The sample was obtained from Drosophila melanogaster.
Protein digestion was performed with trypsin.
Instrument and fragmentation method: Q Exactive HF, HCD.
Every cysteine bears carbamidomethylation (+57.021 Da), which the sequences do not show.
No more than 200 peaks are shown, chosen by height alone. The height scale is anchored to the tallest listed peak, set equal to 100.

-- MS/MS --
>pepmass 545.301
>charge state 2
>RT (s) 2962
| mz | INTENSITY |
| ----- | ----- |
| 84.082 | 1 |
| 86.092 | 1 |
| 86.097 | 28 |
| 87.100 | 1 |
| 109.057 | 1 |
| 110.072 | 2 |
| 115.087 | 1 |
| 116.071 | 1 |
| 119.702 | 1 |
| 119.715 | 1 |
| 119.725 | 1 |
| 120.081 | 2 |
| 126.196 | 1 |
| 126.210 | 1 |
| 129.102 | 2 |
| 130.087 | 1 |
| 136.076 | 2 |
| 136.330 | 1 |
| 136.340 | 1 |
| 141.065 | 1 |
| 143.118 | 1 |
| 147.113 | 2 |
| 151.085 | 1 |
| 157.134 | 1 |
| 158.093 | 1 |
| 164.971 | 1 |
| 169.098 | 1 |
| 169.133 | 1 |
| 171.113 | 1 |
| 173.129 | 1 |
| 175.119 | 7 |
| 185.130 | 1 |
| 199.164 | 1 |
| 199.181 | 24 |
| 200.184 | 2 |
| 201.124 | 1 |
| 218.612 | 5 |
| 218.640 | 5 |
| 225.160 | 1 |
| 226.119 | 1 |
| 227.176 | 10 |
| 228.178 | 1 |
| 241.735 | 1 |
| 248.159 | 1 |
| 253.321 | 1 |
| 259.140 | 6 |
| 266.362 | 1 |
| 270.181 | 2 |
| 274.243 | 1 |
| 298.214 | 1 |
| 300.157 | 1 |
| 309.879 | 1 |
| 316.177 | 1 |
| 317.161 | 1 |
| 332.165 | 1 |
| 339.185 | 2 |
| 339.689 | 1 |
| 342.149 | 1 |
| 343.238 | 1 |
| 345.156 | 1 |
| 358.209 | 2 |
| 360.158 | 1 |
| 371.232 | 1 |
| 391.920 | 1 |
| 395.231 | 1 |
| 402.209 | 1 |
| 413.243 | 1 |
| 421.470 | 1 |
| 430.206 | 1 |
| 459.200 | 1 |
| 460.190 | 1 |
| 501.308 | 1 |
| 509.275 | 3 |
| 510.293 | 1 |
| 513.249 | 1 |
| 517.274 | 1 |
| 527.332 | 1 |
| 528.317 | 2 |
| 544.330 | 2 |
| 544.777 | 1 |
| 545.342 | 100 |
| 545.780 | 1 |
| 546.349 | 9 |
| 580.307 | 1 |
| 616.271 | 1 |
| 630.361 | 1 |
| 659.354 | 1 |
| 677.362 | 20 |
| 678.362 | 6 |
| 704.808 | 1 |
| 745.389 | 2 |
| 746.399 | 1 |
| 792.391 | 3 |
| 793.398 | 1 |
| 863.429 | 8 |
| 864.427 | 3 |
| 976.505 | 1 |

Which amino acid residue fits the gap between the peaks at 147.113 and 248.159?
Observed 101.046, residue mass 101.048, matched to threonine (T).

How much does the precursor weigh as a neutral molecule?
The calculation (m/z − 1.00728) × 2 returns 1088.587 Da.

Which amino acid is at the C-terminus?
Residue: lysine (K).

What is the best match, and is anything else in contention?
LLADPAGGFTK - firm, 99%

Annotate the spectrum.
immonium K-NH3 = 84.082 | immonium L/I = 86.097 | immonium L/I isotope = 87.100 | immonium F = 120.081 | y1-H2O = 129.102 | y1-NH3 = 130.087 | y1 = 147.113 | internal-LA-CO = 157.134 | internal-PA = 169.098 | internal-LA = 185.130 | a2 = 199.181 | a2 isotope = 200.184 | internal-PAG = 226.119 | b2 = 227.176 | b2 isotope = 228.178 | y2 = 248.159 | b3 = 298.214 | internal-LAD = 300.157 | y7++ = 339.185 | y7++ isotope = 339.689 | y3 = 395.231 | b4 = 413.243 | internal-PAGGF = 430.206 | y5 = 509.275 | b5 = 510.293 | y6 = 580.307 | y7-H2O = 659.354 | y7 = 677.362 | y7 isotope = 678.362 | y8 = 792.391 | y8 isotope = 793.398 | y9 = 863.429 | y9 isotope = 864.427 | y10 = 976.505

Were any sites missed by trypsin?
There are none.